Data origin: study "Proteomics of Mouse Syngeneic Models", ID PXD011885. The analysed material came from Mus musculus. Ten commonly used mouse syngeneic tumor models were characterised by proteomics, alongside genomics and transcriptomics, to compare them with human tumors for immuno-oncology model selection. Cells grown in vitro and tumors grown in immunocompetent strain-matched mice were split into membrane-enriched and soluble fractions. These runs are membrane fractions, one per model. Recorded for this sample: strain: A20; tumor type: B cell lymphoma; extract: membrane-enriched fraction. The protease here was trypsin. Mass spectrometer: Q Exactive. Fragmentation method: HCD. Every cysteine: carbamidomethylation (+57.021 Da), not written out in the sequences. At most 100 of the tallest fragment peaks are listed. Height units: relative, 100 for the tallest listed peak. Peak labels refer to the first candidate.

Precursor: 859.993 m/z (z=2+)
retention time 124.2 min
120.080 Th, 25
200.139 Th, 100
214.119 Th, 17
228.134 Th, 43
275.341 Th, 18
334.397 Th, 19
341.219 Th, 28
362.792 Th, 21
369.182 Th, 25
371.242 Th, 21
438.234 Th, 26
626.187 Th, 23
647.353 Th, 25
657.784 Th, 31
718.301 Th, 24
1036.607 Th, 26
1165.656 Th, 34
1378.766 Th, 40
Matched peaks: 1036.607 y9, 1165.656 y10, 1378.766 y12, 228.134 b2, 341.219 b3, 438.234 b4-NH3, 200.139 a2, 214.119 internal NV, 120.080 imm(F)
Best candidate: NLLNVESSLLFTQIK (90%)
Chemical formula: C78H131N19O24 | Calculated mass: 1717.9614 Da | Explained intensity: 62% | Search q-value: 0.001 | Protein match: Centromere protein C (Cenpc, P49452) | Precursor neutral mass: 1717.971 Da | Order not fixed by the main ion series: N1-L2, N4-V5, S7-K15